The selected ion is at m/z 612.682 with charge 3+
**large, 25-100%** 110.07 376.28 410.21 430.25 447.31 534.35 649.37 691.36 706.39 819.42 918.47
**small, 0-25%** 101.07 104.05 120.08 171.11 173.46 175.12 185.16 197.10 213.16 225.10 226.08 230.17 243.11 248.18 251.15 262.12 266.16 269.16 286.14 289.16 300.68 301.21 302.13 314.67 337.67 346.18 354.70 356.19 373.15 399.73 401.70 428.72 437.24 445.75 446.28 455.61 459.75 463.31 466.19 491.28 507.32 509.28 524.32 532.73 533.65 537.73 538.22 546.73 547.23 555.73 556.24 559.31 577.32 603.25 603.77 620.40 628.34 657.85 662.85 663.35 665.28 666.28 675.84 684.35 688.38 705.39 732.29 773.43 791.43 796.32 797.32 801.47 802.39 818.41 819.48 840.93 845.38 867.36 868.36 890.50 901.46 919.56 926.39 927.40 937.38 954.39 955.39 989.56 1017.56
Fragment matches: 101.07 immonium Q, 120.08 immonium F, 171.11 internal LG, 185.16 internal VL-CO, 213.16 internal VL, 230.17 tag ion, 243.11 internal NQ, 262.12 internal FN, 286.14 internal LGD, 301.21 b1, 376.28 y1, 430.25 b2, 447.31 y2, 534.35 y3, 559.31 b3-H2O, 577.32 b3, 649.37 y4, 688.38 y5-H2O, 691.36 b4, 706.39 y5, 791.43 a5, 801.47 y6-H2O, 802.39 b5-NH3, 819.42 b5, 819.48 y6, 901.46 b6-NH3, 989.56 a7, 1017.56 b7
Peptide call: [TMT6plex]-AEFNQVVLGDSAK[TMT6plex] (prob. 99%)
Formula: C76[13C]8H136N18[15N]2O25 | Explained intensity: 57% | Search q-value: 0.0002 | Neutral mass: 1835.024 Da

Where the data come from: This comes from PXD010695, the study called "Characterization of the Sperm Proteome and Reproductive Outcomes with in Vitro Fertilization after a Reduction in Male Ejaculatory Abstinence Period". Source organism: Homo sapiens. Recorded for this sample: material: sperm from semen; clinical group: normal. The enzyme used for digestion was trypsin. The measurements used Orbitrap Fusion as the mass spectrometer and HCD for fragmentation.